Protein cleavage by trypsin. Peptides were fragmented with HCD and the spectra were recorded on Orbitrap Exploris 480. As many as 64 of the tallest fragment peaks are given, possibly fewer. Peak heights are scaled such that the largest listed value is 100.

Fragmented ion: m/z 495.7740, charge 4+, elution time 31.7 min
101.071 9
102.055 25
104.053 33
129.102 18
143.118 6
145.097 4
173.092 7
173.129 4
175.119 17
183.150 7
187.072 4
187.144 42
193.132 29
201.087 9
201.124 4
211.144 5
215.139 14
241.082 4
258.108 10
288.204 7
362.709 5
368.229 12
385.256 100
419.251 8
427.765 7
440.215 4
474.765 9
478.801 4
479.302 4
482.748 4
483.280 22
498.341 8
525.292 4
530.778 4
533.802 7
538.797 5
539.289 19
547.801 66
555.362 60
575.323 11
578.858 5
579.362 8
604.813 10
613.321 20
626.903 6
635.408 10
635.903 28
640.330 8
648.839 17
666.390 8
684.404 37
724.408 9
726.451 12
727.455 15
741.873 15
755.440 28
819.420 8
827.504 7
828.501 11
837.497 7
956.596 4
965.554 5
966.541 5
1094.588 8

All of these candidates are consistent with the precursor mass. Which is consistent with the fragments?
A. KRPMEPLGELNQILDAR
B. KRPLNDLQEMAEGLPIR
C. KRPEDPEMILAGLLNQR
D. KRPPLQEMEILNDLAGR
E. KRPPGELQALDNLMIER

Answer: B

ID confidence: 0.99
Annotated peaks: {"101.071": "imm(Q)", "102.055": "imm(E)", "104.053": "imm(M)", "173.092": "internal-AE-CO", "175.119": "y1+", "183.150": "internal-PL-CO", "187.072": "internal-EG", "193.132": "y3++", "201.087": "internal-AE", "211.144": "internal-PL", "258.108": "internal-QE", "288.204": "y2+", "362.709": "b6++", "368.229": "y3-NH3+", "385.256": "y3+", "419.251": "b7++", "440.215": "internal-PLND", "474.765": "b8-NH3++", "483.280": "b8++", "498.341": "y4+", "538.797": "b9-H2O++", "539.289": "b9-NH3++", "547.801": "b9++", "555.362": "y5+", "604.813": "b10-NH3++", "613.321": "b10++", "640.330": "b11-NH3++", "648.839": "b11++", "666.390": "y6-H2O+", "684.404": "y6+", "724.408": "b6+", "741.873": "b13++", "755.440": "y7+", "837.497": "b7+", "965.554": "b8+", "1094.588": "b9+"}